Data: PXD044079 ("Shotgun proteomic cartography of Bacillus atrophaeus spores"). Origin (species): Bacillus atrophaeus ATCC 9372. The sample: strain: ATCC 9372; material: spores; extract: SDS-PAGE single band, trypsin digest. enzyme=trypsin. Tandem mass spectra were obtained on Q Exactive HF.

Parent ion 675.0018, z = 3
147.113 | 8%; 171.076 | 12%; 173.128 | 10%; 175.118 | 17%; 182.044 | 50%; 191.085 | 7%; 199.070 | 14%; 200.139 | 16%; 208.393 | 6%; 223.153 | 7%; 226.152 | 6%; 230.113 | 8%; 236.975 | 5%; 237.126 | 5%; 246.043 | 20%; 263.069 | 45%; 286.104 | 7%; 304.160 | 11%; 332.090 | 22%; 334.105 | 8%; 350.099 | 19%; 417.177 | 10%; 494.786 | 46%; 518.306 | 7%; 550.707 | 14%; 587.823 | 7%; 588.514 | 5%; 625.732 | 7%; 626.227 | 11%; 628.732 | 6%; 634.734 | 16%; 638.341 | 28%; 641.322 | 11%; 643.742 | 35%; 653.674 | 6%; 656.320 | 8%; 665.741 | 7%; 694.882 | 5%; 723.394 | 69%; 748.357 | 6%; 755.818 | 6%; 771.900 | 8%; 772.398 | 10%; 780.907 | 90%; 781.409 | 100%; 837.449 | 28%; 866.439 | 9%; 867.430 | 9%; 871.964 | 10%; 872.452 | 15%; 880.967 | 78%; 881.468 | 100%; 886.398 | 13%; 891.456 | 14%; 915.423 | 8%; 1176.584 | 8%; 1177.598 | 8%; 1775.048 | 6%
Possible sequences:
- DM(ox)SIDGITADGKREPVFR (99%)
Calculated mass: 2021.9840 Da | Error: -0.2 ppm | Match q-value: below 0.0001 | Source protein: Aminopeptidase (BATR1942_04990, A0ABM5LW09) | Location: 387-404
Peak identities: y16 2+ 13C (881.468) | y14 2+ 13C (781.409) | y14 2+ (780.907) | y16 2+ (880.967) | y13 2+ (723.394) | y8 2+ (494.786) | b2 (263.069) | y15 2+ (837.449) | y11 2+ (638.341) | b3-H2O (332.090) | b3 (350.099) | y1 (175.118) | y16-NH3 2+ (872.452) | b2-CH4SO (199.070) | y14-NH3 2+ (772.398) | y16-H2O 2+ (871.964) | y14-H2O 2+ (771.900) | y10 2+ (587.823) | b3-CH4SO (286.104) | y4 (518.306) | y12 2+ (694.882)